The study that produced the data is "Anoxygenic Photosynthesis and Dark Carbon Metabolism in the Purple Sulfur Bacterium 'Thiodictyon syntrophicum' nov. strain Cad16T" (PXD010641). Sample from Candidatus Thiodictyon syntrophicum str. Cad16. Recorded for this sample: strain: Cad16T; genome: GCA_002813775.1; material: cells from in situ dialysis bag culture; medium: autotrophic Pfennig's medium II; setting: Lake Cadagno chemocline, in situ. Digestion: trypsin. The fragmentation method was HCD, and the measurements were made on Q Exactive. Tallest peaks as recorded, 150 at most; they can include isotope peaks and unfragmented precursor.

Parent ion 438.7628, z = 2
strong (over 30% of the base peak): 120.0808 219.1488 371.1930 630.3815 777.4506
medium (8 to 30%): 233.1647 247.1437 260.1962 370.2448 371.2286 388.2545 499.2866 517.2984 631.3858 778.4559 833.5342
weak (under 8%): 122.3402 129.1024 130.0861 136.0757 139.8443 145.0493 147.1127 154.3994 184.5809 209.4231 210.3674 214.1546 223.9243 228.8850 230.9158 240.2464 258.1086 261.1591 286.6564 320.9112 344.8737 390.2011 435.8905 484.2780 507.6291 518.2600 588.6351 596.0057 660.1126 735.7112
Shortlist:
* VFLEQLK (prob. 99%)
Intensity explained: 83%
Backbone bonds with an ion: 6 of 6
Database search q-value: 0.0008
Protein: Gas vesicle protein GvpFL (THSYN_18685, A0A2K8UB29)
Species: Candidatus Thiodictyon
Precursor neutral mass: 875.511 Da
Residues whose order the peaks leave open: none
Identified fragments:
| m/z | ion |
|---|---|
| 147.1127 | y1 |
| 260.1962 | y2 |
| 388.2545 | y3 |
| 517.2984 | y4 |
| 630.3815 | y5 |
| 777.4506 | y6 |
| 247.1437 | b2 |
| 129.1024 | y1-H2O |
| 130.0861 | y1-NH3 |
| 370.2448 | y3-H2O |
| 371.2286 | y3-NH3 |
| 499.2866 | y4-H2O |
| 219.1488 | a2 |
| 233.1647 | internal-FL-CO |
| 258.1086 | internal-EQ |
| 261.1591 | internal-FL |
| 371.1930 | internal-LEQ |
| 390.2011 | internal-FLE |
| 484.2780 | internal-LEQL |
| 518.2600 | internal-FLEQ |
| 120.0808 | Imm-F |
| 631.3858 | y5 isotope |
| 778.4559 | y6 isotope |